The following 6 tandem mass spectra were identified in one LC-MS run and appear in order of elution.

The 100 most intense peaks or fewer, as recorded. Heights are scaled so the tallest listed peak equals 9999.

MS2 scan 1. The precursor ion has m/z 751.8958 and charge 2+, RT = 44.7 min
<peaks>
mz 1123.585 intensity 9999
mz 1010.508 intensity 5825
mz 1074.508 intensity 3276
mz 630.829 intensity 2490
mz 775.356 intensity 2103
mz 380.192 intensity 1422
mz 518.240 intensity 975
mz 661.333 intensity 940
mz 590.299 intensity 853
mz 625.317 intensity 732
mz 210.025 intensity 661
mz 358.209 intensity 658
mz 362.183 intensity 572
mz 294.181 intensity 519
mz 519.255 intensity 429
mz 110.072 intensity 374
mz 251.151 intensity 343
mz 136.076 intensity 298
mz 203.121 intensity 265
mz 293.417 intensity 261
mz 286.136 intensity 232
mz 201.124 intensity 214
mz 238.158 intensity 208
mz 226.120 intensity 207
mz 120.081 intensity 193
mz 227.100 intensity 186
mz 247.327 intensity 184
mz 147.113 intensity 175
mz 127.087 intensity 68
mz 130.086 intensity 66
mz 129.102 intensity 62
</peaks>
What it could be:
  ELHLDSATTAGIFK (strong)
Error: -0.4 ppm
Cleavages seen: 5 of 13
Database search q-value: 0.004
Source protein: Phosphate-binding protein (pstS, A0AAI8ZK21)
Measured neutral mass: 1501.777 Da
Assigned peaks:
  110.072 immonium H
  120.081 immonium F
  129.102 y1-H2O
  130.086 y1-NH3
  147.113 y1
  251.151 internal LH
  294.181 y2
  362.183 b3-H2O
  380.192 b3
  590.299 b5-H2O
  630.829 y12(2+)
  1010.508 y10
  1123.585 y11

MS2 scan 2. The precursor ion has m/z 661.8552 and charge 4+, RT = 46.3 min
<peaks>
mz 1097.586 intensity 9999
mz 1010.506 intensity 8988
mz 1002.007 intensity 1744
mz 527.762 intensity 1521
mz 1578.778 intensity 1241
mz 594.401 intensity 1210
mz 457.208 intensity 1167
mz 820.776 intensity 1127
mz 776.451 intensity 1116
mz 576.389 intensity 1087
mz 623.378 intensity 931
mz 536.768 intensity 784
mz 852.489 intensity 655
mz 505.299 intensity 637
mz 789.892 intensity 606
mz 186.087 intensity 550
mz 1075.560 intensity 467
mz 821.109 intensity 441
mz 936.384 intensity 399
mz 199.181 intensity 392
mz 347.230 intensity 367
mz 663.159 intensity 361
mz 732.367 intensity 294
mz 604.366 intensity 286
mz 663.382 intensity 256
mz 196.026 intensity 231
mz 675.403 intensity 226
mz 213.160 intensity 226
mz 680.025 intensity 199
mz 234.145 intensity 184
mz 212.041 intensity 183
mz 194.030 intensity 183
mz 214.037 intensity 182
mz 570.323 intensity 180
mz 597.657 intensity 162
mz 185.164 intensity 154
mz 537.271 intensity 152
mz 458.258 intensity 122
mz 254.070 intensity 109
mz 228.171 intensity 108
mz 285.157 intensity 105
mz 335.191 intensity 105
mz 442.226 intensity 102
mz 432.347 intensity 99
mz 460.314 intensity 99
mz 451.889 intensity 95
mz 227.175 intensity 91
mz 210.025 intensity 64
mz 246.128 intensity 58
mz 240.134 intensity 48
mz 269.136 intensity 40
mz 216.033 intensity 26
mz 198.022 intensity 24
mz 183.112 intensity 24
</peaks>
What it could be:
  GQVIVKPGSVTPHTDFEGTAYILSK (strong)
Error: +0.3 ppm
Cleavages seen: 9 of 24
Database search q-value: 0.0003
Source protein: Elongation factor Tu (tufA, A0AAI9ELB9)
Measured neutral mass: 2643.392 Da
Assigned peaks:
  185.164 internal VI-CO
  186.087 b2
  213.160 internal VI
  228.171 internal VK
  234.145 y2
  285.157 b3
  347.230 y3
  460.314 y4
  623.378 y5
  732.367 y13-H2O(2+)
  789.892 y14(2+)
  852.489 y8
  1010.506 y19(2+)
  1578.778 y14
Likely also present: LISSFTAVGLSTK, charge 2, m/z 662.38; its peaks: b2 227.175, y3 335.191, y5 505.299, y6 604.366, y7 675.403, y8 776.451, y11 1097.586

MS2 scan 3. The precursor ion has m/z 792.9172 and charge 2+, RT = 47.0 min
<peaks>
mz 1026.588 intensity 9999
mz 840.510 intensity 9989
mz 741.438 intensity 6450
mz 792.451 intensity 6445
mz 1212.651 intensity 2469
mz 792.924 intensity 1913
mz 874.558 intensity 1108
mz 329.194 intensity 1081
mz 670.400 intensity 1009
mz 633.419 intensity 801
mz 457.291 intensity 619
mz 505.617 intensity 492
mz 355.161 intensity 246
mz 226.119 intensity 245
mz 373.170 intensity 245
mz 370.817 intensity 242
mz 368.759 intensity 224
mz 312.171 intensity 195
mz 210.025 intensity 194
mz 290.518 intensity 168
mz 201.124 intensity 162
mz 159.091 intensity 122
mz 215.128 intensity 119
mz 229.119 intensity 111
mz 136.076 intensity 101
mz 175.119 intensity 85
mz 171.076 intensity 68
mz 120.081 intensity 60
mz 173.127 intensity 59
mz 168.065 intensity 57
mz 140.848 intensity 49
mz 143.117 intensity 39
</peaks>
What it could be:
  GSVEWWVANVKPGR (very strong)
Error: -0.6 ppm
Cleavages seen: 8 of 13
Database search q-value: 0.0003
Source protein: Large ribosomal subunit protein uL16 (rplP, A0AAI8ZK99)
Measured neutral mass: 1583.820 Da
Assigned peaks:
  159.091 immonium W
  175.119 y1
  201.124 internal VE-CO
  226.119 b3-H2O
  229.119 internal VE
  312.171 y3-NH3
  329.194 y3
  355.161 b4-H2O
  373.170 b4
  457.291 y4
  670.400 y6
  741.438 y7
  792.924 parent(2+)
  840.510 y8
  1026.588 y9
  1212.651 y10

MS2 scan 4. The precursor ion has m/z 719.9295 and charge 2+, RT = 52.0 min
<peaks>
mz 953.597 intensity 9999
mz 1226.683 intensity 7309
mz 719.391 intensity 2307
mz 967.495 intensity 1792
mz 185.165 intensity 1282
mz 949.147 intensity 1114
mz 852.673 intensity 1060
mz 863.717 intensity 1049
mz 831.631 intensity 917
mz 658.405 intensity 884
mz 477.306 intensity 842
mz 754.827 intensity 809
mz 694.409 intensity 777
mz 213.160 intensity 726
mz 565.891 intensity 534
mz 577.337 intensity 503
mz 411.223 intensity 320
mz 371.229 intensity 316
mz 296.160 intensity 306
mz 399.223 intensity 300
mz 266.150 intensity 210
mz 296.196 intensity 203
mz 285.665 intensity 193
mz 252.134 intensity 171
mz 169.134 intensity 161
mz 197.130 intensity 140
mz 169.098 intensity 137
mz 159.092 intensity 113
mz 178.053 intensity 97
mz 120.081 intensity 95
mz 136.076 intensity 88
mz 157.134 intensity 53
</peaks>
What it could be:
  LVGTDPVVDLAVIK (strong)
Error: +0.1 ppm
Cleavages seen: 4 of 13
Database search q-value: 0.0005
Source protein: Serine protease, family S1C (CMN_01248, A0AAI9EK62)
Measured neutral mass: 1437.844 Da
Assigned peaks:
  169.134 internal PV-CO
  185.165 a2
  197.130 internal PV
  213.160 b2
  296.196 internal PVV
  371.229 b4
  399.223 internal VDLA
  411.223 internal DPVV
  477.306 y9(2+)
  658.405 y6
  953.597 y9
  1226.683 y12

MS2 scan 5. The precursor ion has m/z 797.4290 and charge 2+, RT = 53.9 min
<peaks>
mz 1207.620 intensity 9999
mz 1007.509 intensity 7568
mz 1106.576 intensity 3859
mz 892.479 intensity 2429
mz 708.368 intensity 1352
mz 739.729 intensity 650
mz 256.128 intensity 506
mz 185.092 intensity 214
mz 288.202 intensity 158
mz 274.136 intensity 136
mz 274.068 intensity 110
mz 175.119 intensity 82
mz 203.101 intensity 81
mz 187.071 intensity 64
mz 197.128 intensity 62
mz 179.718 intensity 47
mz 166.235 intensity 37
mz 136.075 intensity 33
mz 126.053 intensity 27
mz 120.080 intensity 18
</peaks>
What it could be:
  TTALTVDALYQEIR (very strong)
Error: +1.5 ppm
Cleavages seen: 9 of 13
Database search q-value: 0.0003
Source protein: Fe3+-siderophore ABC transporter,substrate binding protein (CMN_00335, A0AAI8ZG53)
Measured neutral mass: 1592.843 Da
Assigned peaks:
  136.075 immonium Y
  175.119 y1
  185.092 b2-H2O
  187.071 internal DA
  203.101 b2
  256.128 b3-H2O
  274.136 b3
  288.202 y2
  708.368 y5
  892.479 y7
  1007.509 y8
  1106.576 y9
  1207.620 y10

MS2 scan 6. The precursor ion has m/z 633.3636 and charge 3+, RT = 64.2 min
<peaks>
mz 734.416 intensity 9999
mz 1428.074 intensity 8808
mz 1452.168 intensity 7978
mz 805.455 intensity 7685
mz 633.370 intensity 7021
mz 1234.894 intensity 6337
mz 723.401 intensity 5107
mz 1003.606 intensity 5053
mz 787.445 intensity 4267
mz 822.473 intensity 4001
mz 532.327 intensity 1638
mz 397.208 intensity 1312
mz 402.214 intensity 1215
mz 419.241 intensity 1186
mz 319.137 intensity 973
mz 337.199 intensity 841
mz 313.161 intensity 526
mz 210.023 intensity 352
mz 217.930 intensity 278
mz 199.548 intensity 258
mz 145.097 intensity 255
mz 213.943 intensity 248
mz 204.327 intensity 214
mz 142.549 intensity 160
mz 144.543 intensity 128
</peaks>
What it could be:
  TAPALDLGGVVVATTLPFR (strong)
Error: +0.9 ppm
Cleavages seen: 5 of 18
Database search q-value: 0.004
Source protein: Dihydrodipicolinate synthase (dapX, A0AAI9EJQ2)
Measured neutral mass: 1897.069 Da
Assigned peaks:
  145.097 a2
  397.208 internal PALD
  402.214 y3-NH3
  419.241 y3
  532.327 y4
  734.416 y6
  787.445 y7-H2O
  805.455 y7
  1003.606 y9

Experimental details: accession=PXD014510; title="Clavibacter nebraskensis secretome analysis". This one is from Clavibacter nebraskensis NCPPB 2581. Secretomes of a highly aggressive and a weakly aggressive Clavibacter nebraskensis strain were compared after growth in host (corn) and non-host (tomato) xylem sap. The design crosses two strains with two xylem sap media, with biological replicates, analysed by bottom-up proteomics. Sample conditions: material: bacterial secretome; strain: DOAB232 (weakly aggressive); medium: tomato xylem sap (non-host). Proteins were cut into peptides with trypsin. Instrument used: Q Exactive.